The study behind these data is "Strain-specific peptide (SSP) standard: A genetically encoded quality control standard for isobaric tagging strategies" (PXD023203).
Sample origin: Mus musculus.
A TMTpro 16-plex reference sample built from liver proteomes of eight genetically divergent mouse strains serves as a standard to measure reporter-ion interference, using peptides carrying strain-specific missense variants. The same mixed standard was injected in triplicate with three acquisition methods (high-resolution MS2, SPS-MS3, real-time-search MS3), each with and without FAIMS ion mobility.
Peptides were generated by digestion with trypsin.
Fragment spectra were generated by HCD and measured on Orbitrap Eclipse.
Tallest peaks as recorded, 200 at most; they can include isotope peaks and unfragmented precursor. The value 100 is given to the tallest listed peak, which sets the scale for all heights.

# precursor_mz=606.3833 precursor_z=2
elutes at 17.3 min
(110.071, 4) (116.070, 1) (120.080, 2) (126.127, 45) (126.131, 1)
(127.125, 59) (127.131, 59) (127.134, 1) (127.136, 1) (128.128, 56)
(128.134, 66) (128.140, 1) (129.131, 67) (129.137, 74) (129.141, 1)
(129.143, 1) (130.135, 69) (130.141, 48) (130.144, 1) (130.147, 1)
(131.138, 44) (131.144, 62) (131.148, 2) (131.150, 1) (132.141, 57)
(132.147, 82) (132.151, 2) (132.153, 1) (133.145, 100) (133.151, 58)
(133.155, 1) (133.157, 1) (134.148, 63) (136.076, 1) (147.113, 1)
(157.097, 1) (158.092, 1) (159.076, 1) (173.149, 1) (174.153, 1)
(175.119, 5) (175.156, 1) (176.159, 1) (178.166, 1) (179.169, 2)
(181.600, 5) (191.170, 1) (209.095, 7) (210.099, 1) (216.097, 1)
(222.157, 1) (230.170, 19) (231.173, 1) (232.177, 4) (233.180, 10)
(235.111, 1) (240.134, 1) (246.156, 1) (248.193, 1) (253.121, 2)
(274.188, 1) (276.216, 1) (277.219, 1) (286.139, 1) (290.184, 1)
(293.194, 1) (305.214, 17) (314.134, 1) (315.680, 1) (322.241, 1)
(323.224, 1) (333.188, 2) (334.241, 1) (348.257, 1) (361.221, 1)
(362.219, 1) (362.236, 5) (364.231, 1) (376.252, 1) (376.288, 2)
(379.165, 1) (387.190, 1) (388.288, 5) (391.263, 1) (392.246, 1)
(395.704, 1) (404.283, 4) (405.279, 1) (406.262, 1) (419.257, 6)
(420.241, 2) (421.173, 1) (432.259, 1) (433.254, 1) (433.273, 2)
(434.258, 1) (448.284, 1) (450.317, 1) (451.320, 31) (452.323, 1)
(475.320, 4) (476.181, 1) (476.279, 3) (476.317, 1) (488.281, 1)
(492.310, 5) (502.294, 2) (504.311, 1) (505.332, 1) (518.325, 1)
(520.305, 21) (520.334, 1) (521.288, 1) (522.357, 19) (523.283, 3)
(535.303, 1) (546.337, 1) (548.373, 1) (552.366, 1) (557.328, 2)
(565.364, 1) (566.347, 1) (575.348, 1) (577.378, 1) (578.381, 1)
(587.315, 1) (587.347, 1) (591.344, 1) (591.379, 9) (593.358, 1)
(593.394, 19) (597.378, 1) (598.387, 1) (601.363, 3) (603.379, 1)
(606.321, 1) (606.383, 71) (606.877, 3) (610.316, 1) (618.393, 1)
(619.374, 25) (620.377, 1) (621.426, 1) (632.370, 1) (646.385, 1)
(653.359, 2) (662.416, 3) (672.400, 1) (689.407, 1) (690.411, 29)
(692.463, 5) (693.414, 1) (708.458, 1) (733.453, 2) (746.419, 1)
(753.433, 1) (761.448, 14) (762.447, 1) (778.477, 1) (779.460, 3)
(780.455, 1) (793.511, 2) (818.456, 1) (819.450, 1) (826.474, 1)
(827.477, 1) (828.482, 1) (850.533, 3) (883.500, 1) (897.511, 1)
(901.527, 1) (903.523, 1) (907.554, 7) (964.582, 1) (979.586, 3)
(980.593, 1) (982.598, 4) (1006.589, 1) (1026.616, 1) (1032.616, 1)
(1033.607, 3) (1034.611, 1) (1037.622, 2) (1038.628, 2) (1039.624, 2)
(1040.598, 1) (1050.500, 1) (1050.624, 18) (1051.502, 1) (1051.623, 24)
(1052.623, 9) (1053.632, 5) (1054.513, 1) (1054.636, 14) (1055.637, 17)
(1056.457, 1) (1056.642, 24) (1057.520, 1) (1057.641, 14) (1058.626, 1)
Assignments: y1 +K[TMTpro] (451.320); y2 +A (522.357); y3 +A (593.394); y4 +V (692.463); y5 +T (793.511); y6 +G (850.533); b1 +[TMTpro]-G (362.236); b2 +G (419.257); b3 +T (520.305); b4 +V (619.374); b5 +A (690.411); b6 +A (761.448); y2-NH3 (505.332); b3-H2O (502.294); b4-H2O (601.363); b5-H2O (672.400); a1 (334.241); a2 (391.263); a3 (492.310); a4 (591.379); a5 (662.416); a6 (733.453); precursor-H2O^2 (597.378); precursor^2 (606.383); cleaved tag (305.214); reporter ion (126.127); reporter ion (126.131); reporter ion (127.125); reporter ion (127.131); reporter ion (127.134); reporter ion (127.136); reporter ion (128.128); reporter ion (128.134); reporter ion (128.140); reporter ion (129.131); reporter ion (129.137); reporter ion (129.141); reporter ion (129.143); reporter ion (130.135); reporter ion (130.141); reporter ion (130.144); reporter ion (130.147); reporter ion (131.138); reporter ion (131.144); reporter ion (131.148); reporter ion (131.150); reporter ion (132.141); reporter ion (132.147); reporter ion (132.151); reporter ion (132.153); reporter ion (133.145); reporter ion (133.151); reporter ion (133.155); reporter ion (133.157); reporter ion (134.148); y1+i (452.323); b4+i (620.377); b6+i (762.447)
Assignment: [TMTpro]-GGTVAAK[TMTpro] (0.99)
Modifications: a TMTpro tag on the N-terminus and a TMTpro tag on K7
Chemical formula: C41[13C]14H96N10[15N]4O15
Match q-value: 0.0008
Protein match: Peroxisomal multifunctional enzyme type 2 (Hsd17b4, P51660)
Protein positions: 656-662
Measured neutral mass: 1210.752 Da
Residues whose order the peaks leave open: none